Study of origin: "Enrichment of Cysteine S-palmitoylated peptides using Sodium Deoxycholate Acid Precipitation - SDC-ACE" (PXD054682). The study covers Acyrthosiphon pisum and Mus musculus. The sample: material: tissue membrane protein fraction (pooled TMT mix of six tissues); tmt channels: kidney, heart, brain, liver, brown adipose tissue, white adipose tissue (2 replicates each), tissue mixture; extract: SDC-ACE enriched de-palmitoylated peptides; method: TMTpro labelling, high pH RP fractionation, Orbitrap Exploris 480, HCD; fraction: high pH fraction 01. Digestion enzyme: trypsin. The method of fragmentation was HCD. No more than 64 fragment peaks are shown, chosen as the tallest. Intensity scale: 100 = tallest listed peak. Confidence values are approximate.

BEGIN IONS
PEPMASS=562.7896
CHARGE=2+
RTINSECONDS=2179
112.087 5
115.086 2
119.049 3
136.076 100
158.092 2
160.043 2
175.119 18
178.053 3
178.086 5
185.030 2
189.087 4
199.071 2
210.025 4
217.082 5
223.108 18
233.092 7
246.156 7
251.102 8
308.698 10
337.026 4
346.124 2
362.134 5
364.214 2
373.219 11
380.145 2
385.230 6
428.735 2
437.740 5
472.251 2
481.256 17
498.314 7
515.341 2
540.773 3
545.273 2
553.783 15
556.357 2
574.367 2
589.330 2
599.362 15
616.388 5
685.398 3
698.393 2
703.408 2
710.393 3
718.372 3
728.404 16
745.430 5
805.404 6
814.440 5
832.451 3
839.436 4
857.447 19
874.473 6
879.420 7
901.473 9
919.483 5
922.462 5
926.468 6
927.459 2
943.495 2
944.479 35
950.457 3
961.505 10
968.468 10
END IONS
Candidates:
1. YSEETLRAR: 99%
PTMs: none
Precursor error: +2.2 ppm
Explained intensity: 80%
Bond coverage: 7 of 8
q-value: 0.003
Protein match: MICOS complex subunit Mic60 (Immt, Q8CAQ8)
Taxon: Mus musculus
Peak labels: 175.119: y1 | 246.156: y2 | 515.341: y4 | 616.388: y5 | 308.698: y5^2 | 745.430: y6 | 373.219: y6^2 | 874.473: y7 | 437.740: y7^2 | 961.505: y8 | 481.256: y8^2 | 251.102: b2 | 380.145: b3 | 879.420: b7 | 950.457: b8 | 158.092: y1-17 | 385.230: y3-17 | 498.314: y4-17 | 599.362: y5-17 | 728.404: y6-17 | 364.214: y6-18^2 | 857.447: y7-17 | 428.735: y7-18^2 | 943.495: y8-18 | 944.479: y8-17 | 472.251: y8-18^2 | 233.092: b2-18 | 362.134: b3-18 | 223.108: a2 | 922.462: a8 | 553.783: prec-18^2 | 189.087: internal SE-28 | 199.071: internal SE-18 | 217.082: internal SE | 346.124: internal SEE | 112.087: R-17 immonium | 136.076: Y immonium